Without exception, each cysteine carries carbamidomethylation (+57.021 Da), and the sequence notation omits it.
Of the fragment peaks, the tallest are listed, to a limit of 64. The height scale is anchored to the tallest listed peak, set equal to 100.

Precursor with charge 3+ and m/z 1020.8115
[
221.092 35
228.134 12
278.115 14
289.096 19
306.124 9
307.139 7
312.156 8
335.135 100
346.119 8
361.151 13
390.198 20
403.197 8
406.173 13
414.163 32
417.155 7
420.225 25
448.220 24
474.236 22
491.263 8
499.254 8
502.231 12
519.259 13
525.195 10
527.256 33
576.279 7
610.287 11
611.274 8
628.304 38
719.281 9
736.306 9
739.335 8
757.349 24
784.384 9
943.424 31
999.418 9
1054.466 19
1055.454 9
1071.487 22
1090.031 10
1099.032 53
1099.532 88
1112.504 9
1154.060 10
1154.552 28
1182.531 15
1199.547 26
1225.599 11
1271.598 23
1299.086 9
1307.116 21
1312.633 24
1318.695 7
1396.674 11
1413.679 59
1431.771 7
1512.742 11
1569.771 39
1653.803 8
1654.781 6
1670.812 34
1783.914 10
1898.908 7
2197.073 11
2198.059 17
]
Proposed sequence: GYNIAGCQPSNDLTGVTLQQWETHNEK
ID confidence: high, 99%
Alternatives: none
Calculated monoisotopic mass: 3059.4043 Da
Mass error: +2.7 ppm
Backbone bonds with an ion: 21 of 26
Neutral mass: 3059.413 Da
Order taken from the database: G1-Y2, P9-N11, N25-K27
Fragment matches: 221.092 (b2), 228.134 (internal-NI), 278.115 (internal-YN), 289.096 (internal-CQ), 307.139 (a3), 335.135 (b3), 346.119 (internal-GCQ), 390.198 (y3), 414.163 (internal-PSND), 417.155 (internal-AGCQ), 420.225 (a4), 448.220 (b4), 491.263 (a5), 502.231 (b5-NH3), 519.259 (b5), 527.256 (y4), 576.279 (b6), 610.287 (y5-H2O), 611.274 (y5-NH3), 628.304 (y5), 719.281 (b7-NH3), 736.306 (b7), 739.335 (y6-H2O), 757.349 (y6), 943.424 (y7), 1054.466 (y8-NH3), 1071.487 (y8), 1090.031 (y19-H2O^2), 1099.032 (y19^2), 1099.532 (y19^2+i), 1154.060 (y20-H2O^2), 1154.552 (y20-NH3^2), 1182.531 (y9-NH3), 1199.547 (y9), 1271.598 (y22^2), 1307.116 (y23^2), 1312.633 (y10), 1396.674 (y11-NH3), 1413.679 (y11), 1512.742 (y12), 1569.771 (y13), 1653.803 (y14-NH3), 1670.812 (y14), 1783.914 (y15), 1898.908 (y16), 2197.073 (y19), 2198.059 (y19+i)

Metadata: The proteins underwent trypsin digestion. Fragmentation type: HCD.